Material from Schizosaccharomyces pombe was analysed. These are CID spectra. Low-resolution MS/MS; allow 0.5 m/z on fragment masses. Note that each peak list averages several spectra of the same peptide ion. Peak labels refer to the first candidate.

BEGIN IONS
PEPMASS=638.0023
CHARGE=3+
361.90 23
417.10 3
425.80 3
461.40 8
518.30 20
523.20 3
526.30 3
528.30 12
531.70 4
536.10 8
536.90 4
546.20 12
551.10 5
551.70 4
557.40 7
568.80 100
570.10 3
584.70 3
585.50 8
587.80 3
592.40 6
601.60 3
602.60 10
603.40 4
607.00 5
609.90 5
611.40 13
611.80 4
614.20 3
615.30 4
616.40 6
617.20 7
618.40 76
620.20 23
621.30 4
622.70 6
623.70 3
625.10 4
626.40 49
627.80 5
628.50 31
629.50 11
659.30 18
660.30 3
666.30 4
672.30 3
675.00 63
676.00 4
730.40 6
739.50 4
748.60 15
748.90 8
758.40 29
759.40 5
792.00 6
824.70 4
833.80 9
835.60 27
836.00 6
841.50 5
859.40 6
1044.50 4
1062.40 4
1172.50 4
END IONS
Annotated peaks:
y6++	361.90
b4+	417.10
y8++	461.40
y9++	518.30
y14+++	528.30
b5-H2O+	546.20
y10++	568.80
y11++	618.40
b6-H2O+	659.30
b6-H2O+ M+1	660.30
y12++	675.00
y13++	748.60
b7-H2O+	758.40
b7-H2O+ M+1	759.40
y14++	792.00
y15++	835.60
b10+	1062.40
Candidate: EISSFLVTNAQHPEALR, 99%
Calculated mass: 1910.9850 Da
Matched intensity: 56%
Order taken from the database: E1-I2, H12-R17